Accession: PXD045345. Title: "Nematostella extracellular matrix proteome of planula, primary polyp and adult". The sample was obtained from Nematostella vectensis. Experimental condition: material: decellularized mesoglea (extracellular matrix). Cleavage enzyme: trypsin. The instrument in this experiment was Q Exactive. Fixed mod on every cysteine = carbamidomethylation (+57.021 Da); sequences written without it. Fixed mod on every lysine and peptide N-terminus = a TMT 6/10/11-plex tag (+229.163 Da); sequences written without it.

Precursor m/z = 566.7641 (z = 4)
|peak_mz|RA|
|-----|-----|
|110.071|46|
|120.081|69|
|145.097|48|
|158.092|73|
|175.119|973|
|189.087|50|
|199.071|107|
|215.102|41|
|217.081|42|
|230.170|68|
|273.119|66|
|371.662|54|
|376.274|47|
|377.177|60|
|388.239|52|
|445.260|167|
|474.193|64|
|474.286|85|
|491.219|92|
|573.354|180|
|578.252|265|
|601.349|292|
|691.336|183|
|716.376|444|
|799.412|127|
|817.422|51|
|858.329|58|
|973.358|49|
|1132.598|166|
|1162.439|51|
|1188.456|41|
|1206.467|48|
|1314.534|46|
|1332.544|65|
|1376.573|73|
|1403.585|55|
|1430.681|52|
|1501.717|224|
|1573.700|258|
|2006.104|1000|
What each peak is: {"y1 +R": 175.12, "y3 +SD": 377.18, "y4 +N": 491.22, "y5 +S": 578.25, "y6 +I": 691.34, "y11": 1206.47, "y13 +AV": 1376.57, "b2 +GT": 388.24, "b3 +G": 445.26, "b5 +GV": 601.35, "b6 +D": 716.38, "b7 +T": 817.42, "b15": 1573.70, "y1-NH3": 158.09, "y2-NH3": 273.12, "y4-NH3": 474.19, "y8-H2O": 973.36, "y11-H2O": 1188.46, "b7-H2O": 799.41, "a5": 573.35, "internal DT-CO": 189.09, "internal DT-H2O": 199.07, "internal VD": 215.10, "internal DT": 217.08, "imm F": 120.08, "tag ion": 230.17}
Possible identities:
1) GTGGVDTAAVGGTFDISNSDR plus a calcium ion in place of two protons (+37.947 Da), site not determined, probability 90%
Observed mass: 2263.027 Da